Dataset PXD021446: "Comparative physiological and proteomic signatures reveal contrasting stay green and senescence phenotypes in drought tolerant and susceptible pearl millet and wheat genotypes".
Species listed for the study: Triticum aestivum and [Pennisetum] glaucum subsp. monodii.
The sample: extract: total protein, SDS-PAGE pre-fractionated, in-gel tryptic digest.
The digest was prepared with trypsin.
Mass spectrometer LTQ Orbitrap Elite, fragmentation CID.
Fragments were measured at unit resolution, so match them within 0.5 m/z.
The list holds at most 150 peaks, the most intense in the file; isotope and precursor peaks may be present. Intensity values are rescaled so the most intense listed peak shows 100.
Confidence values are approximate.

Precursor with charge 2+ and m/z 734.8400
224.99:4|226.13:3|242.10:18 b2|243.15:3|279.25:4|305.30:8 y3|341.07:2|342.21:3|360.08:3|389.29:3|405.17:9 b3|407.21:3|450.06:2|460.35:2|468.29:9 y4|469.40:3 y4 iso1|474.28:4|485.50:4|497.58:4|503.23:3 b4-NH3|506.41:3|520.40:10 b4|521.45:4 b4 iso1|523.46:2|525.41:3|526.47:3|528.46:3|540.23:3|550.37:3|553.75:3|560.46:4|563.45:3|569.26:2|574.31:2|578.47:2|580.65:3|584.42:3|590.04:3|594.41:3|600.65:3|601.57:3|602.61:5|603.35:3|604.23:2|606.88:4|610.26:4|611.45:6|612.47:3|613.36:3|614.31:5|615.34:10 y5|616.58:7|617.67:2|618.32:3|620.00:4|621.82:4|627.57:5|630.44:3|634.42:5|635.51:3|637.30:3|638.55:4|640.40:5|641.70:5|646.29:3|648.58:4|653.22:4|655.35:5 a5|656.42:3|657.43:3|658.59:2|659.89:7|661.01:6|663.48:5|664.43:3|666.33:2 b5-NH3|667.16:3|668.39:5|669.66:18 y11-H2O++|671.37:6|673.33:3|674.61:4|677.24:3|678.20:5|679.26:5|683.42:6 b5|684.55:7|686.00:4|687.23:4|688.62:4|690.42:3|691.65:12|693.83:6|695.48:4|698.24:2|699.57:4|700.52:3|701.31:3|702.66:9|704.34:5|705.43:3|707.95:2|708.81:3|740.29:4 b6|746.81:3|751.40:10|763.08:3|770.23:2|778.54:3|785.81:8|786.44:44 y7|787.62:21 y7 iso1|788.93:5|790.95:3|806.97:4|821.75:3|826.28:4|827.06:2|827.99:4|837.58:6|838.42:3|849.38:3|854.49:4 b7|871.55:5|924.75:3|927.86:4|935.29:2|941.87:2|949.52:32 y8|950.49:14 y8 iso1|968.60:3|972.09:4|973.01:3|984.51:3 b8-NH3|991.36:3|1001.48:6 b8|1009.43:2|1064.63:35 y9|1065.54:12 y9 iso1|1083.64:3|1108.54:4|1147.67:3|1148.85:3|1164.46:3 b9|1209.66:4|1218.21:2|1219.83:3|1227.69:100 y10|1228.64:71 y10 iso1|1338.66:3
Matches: {"LQYDYGNFYASK": "almost certain, 99%"}
Molecular formula: C69H93N15O21 | Theoretical neutral mass: 1467.6670 Da | Precursor mass error: -1.1 ppm | Backbone bonds with an ion: 8 of 11 | Neutral mass: 1467.665 Da | Stretches of unproven order: L1-Q2, A10-K12